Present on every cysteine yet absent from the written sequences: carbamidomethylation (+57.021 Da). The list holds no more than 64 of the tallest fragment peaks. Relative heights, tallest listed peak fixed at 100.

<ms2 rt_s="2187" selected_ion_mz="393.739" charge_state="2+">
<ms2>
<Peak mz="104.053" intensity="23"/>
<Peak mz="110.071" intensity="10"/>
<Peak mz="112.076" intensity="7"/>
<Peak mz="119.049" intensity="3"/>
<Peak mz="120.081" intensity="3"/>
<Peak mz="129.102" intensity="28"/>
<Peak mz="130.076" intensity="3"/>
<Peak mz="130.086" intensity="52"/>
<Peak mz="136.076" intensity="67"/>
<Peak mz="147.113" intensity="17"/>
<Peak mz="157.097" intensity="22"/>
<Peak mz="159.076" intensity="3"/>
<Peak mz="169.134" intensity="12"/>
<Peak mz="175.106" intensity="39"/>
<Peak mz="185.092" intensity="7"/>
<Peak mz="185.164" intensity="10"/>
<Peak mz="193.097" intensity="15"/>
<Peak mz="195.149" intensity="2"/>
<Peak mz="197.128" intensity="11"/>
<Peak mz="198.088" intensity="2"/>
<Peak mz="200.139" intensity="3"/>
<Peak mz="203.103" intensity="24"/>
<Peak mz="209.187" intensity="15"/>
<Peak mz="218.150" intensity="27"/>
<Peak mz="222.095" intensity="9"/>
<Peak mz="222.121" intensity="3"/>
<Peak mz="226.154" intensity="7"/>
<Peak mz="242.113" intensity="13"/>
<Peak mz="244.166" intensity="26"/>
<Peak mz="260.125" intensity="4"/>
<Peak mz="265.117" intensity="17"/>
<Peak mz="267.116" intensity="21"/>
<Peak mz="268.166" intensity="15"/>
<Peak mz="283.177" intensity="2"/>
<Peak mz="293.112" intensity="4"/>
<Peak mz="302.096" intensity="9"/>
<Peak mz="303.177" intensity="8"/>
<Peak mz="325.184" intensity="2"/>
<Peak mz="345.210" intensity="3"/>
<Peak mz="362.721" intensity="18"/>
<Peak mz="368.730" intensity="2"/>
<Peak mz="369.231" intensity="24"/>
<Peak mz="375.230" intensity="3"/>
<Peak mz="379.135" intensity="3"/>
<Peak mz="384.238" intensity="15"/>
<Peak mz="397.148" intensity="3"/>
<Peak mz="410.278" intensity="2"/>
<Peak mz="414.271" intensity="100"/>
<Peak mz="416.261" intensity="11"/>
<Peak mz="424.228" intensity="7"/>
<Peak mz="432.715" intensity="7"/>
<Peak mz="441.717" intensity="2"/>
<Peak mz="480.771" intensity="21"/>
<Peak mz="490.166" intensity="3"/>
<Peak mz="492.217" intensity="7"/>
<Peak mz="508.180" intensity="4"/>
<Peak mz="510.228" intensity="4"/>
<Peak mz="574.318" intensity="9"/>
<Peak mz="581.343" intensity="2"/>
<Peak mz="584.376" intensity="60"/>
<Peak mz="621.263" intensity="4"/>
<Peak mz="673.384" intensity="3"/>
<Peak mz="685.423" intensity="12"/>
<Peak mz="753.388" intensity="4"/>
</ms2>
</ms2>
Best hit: TTGIPVAK
ID confidence: very high
Also possible: none in contention
Chemical formula: C35H63N9O11; Share of listed intensity explained: 48%; Bonds covered: 6 of 7; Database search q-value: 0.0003; Precursor neutral mass: 785.463 Da
Matched peaks: 129.10 [y1-18], 130.09 [y1-17], 147.11 [y1], 159.08 [internal TG], 169.13 [internal PV-28], 175.11 [a2], 185.09 [b2-18], 197.13 [internal PV], 200.14 [y2-18], 203.10 [b2], 218.15 [y2], 242.11 [b3-18], 260.13 [b3], 268.17 [internal GIP], 414.27 [y4], 584.38 [y6], 685.42 [y7]

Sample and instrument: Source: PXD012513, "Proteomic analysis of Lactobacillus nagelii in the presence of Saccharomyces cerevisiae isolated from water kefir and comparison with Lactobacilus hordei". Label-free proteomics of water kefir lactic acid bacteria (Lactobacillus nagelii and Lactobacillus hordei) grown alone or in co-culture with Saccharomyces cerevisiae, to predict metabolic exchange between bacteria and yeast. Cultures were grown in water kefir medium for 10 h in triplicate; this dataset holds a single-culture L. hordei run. Experimental condition: organism: Liquorilactobacillus hordei; strain: TMW 1.1822; material: whole culture cells; treatment: none (single culture); time: 10 hour; medium: water kefir medium. Peptides were produced with trypsin as the protease. Measured on Q Exactive HF (HCD).